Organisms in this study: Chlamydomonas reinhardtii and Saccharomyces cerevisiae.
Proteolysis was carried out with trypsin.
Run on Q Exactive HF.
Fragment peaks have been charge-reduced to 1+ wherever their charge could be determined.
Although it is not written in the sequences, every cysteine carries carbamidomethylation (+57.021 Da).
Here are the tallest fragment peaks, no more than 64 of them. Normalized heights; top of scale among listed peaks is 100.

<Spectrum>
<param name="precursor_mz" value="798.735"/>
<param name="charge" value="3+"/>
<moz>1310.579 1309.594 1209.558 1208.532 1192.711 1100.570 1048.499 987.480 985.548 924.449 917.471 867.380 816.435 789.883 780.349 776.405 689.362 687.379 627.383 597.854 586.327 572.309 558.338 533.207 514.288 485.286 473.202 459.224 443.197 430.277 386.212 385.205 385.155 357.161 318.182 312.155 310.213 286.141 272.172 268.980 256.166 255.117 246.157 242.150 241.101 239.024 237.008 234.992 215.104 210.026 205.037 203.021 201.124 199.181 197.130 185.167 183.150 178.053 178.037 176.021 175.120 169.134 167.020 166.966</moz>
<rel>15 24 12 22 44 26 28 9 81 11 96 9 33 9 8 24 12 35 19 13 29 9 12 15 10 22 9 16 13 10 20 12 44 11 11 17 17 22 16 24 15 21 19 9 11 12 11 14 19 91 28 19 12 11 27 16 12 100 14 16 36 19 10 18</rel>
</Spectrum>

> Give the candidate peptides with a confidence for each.
  VDMPVIFGLLTCMTEEQALAR	very high, 99%

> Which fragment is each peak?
{"175.120": "y1", "246.157": "y2", "430.277": "y4", "558.338": "y5", "687.379": "y6", "816.435": "y7", "917.471": "y8", "1048.499": "y9", "1208.532": "y10", "1309.594": "y11", "215.104": "b2", "443.197": "b4", "256.166": "int(ALA)", "310.213": "int(PVI)", "318.182": "int(IFG)", "627.383": "int(PVIFGL)"}

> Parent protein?
6,7-dimethyl-8-ribityllumazine synthase (RIB4, P50861, Saccharomyces cerevisiae), residues 117 to 137.

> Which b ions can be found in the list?
b2 and b4.

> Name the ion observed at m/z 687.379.
Ion: y6. m/z: 687.379. Corresponds to the last 6 residues (EQALAR), charge 1+.

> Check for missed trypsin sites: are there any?
Zero missed sites.